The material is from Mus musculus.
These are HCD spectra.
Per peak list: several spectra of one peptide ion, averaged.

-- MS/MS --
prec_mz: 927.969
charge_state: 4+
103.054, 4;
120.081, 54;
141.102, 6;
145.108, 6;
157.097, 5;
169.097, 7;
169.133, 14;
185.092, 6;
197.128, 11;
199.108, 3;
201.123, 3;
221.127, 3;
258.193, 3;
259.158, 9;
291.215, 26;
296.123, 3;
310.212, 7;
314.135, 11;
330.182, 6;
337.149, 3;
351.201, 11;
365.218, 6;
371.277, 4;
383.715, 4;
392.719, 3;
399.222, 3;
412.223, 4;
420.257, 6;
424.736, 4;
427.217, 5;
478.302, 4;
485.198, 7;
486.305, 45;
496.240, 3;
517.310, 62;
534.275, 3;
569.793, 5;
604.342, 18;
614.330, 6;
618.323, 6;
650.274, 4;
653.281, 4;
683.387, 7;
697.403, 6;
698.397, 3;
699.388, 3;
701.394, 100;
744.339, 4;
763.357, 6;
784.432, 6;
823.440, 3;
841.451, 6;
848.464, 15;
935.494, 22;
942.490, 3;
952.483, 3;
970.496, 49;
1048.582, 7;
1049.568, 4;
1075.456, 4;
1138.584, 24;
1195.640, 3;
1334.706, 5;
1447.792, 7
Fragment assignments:
y1 291.215
y2 420.257
y3 517.310
y3(2+) 259.158
y4 604.342
y5 701.394
y5(2+) 351.201
y6 848.464
y6(2+) 424.736
y7 935.494
y8 1048.582
y9 1195.640
b1 258.193
b2 371.277
b3 486.305
b5 697.403
b6 784.432
b7 841.451
b8 970.496
b10 1138.584
b12 1334.706
b13 1447.792
y5-18 683.387
b7-18 823.440
b8-18 952.483
a8 942.490
int(PA-28) 141.102
int(PS-28) 157.097
int(PA) 169.097
int(PV-28) 169.133
int(PS) 185.092
int(PV) 197.128
int(PT) 199.108
int(LS) 201.123
int(PTD-18) 296.123
int(PVL) 310.212
int(PTD) 314.135
int(PAPV) 365.218
int(PTDL) 427.217
int(PAPVL) 478.302
int(PNSGE) 485.198
imm(F) 120.081
tag ion 145.108
b5+i 698.397
y8+i 1049.568
Best candidate: [+144.1021]-ILDPNSGEPAPVLSS[+79.9663]PTPTDLSTFLSFPSPEK[+144.1021]
Match confidence: tentative
Could also be: [+144.1021]-ILDPNSGEPAPVLSSPT[+79.9663]PTDLSTFLSFPSPEK[+144.1021] (speculative); [+144.1021]-ILDPNSGEPAPVLS[+79.9663]SPTPTDLSTFLSFPSPEK[+144.1021] (speculative); [+144.1021]-ILDPNSGEPAPVLSSPTPT[+79.9663]DLSTFLSFPSPEK[+144.1021] (speculative)
Source protein: Ran GTPase-activating protein 1 (Rangap1, P46061)
Location: 416-447